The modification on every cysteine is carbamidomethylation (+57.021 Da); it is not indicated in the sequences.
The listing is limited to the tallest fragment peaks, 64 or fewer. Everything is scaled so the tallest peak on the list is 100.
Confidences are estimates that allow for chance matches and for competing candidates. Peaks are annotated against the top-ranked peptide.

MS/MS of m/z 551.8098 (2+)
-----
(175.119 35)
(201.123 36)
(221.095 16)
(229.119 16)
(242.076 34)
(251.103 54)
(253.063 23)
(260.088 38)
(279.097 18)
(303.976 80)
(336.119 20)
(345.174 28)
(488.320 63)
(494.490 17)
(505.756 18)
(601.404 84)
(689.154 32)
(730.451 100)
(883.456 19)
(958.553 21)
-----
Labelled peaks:
ion	m/z
y1 +R	175.12
y4 +TIV	488.32
y5 +L	601.40
y6 +E	730.45
y8 +DL	958.55
b3 +GSD	260.09
b3-H2O	242.08
int DL-CO	201.12
int DL	229.12
Putative peptide: GSDLELTIVR 0.99
PTMs: none
Chemical formula: C47H83N13O17
Calculated monoisotopic mass: 1101.6030 Da
Matched intensity: 57%
Bond coverage: 6 of 9
Protein match: Isoleucine--tRNA ligase, cytoplasmic (iars1, A0A8N7UZX0)
Species: Danio rerio

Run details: The sample material stems from Danio rerio. Sample conditions: material: photoreceptor outer segments (retina); genotype: bbs1 knockout; time: adult, 5 months; extract: sucrose gradient enriched outer segments. The peptides come from proteins digested with trypsin. Spectra were recorded on Q Exactive HF using HCD fragmentation.